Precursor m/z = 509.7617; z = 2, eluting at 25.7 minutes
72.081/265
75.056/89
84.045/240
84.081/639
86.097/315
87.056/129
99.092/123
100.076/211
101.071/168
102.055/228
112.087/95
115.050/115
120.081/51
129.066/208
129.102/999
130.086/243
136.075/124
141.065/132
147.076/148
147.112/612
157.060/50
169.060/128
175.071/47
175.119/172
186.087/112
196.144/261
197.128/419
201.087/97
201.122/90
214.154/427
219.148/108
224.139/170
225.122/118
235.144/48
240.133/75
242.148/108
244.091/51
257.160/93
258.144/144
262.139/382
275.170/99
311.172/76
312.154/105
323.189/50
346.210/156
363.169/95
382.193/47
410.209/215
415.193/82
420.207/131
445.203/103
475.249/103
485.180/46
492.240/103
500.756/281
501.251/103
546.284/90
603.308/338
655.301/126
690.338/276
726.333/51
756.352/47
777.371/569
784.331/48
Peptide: QLSSGAEAQK
Confidence: 0.99
Modified residues: none
Chemical formula: C41H71N13O17
Calculated monoisotopic mass: 1017.5091 Da
Error: -0.2 ppm
Share of listed intensity explained: 65%
Residues whose order the peaks leave open: Q1-L2
Interpreted peaks:
72.081/265 = ?
75.056/89 = ?
84.045/240 = immonium E-H2O
84.081/639 = immonium K-NH3
86.097/315 = immonium L/I
87.056/129 = ?
99.092/123 = ?
100.076/211 = ?
101.071/168 = a(1)
102.055/228 = immonium E
112.087/95 = ?
115.050/115 = ?
120.081/51 = ?
129.066/208 = internal-GA
129.102/999 = y(1)-H2O
130.086/243 = y(1)-NH3
136.075/124 = ?
141.065/132 = ?
147.076/148 = internal-SS-CO
147.112/612 = y(1)
157.060/50 = internal-SS-H2O
169.060/128 = ?
175.071/47 = internal-SS
175.119/172 = ?
186.087/112 = ?
196.144/261 = ?
197.128/419 = ?
201.087/97 = internal-AE
201.122/90 = internal-LS
214.154/427 = a(2)
219.148/108 = ?
224.139/170 = b(2)-H2O
225.122/118 = b(2)-NH3
235.144/48 = ?
240.133/75 = ?
242.148/108 = b(2)
244.091/51 = ?
257.160/93 = y(2)-H2O
258.144/144 = y(2)-NH3
262.139/382 = ?
275.170/99 = y(2)
311.172/76 = b(3)-H2O
312.154/105 = b(3)-NH3
323.189/50 = ?
346.210/156 = y(3)
363.169/95 = ?
382.193/47 = ?
410.209/215 = ?
415.193/82 = ?
420.207/131 = ?
445.203/103 = ?
475.249/103 = y(4)
485.180/46 = ?
492.240/103 = ?
500.756/281 = parent-H2O++
501.251/103 = parent-NH3++
546.284/90 = y(5)
603.308/338 = y(6)
655.301/126 = b(7)-H2O
690.338/276 = y(7)
726.333/51 = b(8)-H2O
756.352/47 = ?
777.371/569 = y(8)
784.331/48 = ?

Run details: Species listed for the study: Macaca mulatta and Rattus norvegicus. Sample details: material: dorsolateral prefrontal cortex; time: 28.6 years of age; age group: aged; extract: heat-stable fraction, total lysate (unenriched). The proteins underwent trypsin digestion. Instrument: Q Exactive.